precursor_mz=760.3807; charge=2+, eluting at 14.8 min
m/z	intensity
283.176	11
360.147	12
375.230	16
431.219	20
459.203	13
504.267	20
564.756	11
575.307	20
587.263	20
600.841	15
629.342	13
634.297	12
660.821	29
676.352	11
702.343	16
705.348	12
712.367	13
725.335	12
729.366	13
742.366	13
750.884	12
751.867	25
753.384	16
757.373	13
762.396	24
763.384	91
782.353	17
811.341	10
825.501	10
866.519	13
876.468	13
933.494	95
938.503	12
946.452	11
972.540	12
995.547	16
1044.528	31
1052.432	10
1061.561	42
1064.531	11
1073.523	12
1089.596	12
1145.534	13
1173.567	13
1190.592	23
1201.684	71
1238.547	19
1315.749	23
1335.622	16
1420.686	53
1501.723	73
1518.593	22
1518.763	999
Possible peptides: {"VTEEQGLSTAEVEK": "99%"}
PTMs: none
Theoretical neutral mass: 1518.7413 Da
Bond coverage: 10 of 13
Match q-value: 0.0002
Annotated peaks: 459.20 b4 | 504.27 y4 | 575.31 y5 | 587.26 b5 | 676.35 y6 | 751.87 p-NH3++ | 757.37 b7 | 763.38 y7 | 876.47 y8 | 933.49 y9 | 1044.53 y10-NH3 | 1061.56 y10 | 1145.53 b11 | 1173.57 y11-NH3 | 1190.59 y11 | 1420.69 y13

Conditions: Sample organism: Phytophthora nicotianae. Sample details: material: zoospore flagella membrane fraction; time: zoospore stage; medium: V8 liquid medium, then 2% water agar for 7 days, zoospores released in water; extract: membrane-enriched (Mem-PER), SDS-PAGE gel band in-gel tryptic digest. Protein cleavage by trypsin. Spectra from timsTOF Pro.